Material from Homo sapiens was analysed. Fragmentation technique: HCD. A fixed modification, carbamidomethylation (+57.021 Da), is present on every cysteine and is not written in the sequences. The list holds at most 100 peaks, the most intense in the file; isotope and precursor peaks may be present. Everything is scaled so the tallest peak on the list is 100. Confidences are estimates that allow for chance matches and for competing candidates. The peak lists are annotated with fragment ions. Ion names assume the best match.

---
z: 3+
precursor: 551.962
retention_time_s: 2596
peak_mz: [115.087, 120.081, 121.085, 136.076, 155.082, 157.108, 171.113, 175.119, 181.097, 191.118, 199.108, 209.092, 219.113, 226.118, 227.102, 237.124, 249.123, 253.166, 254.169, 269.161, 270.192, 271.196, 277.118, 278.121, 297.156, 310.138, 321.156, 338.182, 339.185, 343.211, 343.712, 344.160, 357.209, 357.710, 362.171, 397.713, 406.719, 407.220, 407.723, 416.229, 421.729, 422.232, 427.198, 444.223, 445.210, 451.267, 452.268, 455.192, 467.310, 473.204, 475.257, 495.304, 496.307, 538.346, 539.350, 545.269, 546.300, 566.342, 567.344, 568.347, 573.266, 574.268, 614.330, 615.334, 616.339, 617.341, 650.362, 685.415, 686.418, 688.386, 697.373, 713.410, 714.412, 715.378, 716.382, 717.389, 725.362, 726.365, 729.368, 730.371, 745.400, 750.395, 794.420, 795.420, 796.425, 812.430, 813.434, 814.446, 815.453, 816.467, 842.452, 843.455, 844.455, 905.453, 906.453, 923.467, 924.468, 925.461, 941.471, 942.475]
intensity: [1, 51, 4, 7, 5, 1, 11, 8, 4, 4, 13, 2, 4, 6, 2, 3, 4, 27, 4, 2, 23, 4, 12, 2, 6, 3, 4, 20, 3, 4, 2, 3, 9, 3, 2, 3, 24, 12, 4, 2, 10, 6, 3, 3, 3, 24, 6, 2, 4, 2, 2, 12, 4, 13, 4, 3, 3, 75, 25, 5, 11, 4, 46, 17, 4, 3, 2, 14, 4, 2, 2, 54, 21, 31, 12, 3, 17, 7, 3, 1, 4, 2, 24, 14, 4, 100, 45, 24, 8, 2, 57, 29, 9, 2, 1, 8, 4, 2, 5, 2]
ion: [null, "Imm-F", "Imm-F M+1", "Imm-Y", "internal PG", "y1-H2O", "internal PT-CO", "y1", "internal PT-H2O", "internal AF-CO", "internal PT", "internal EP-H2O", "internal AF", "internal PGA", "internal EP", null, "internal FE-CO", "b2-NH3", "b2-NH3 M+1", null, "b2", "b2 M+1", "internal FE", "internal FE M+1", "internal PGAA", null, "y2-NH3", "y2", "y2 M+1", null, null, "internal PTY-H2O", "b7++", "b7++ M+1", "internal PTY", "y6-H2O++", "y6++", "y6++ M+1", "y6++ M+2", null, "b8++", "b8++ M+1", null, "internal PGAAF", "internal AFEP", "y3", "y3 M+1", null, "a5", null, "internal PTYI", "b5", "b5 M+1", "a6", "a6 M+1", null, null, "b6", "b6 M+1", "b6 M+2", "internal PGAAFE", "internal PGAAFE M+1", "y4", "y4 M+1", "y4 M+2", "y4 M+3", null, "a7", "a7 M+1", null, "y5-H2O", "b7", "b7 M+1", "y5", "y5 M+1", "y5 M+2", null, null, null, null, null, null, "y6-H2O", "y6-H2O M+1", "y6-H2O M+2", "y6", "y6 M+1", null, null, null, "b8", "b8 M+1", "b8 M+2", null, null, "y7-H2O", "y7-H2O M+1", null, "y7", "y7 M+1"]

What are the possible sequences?
IRPGAAFEPTYIYR (confidence 99%)

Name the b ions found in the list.
b2, b5, b6, b7 and b8.

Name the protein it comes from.
Ubiquitin carboxyl-terminal hydrolase 10 (USP10, Q14694), residues 493 to 506.

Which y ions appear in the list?
y1, y2, y3, y4, y5, y6 and y7.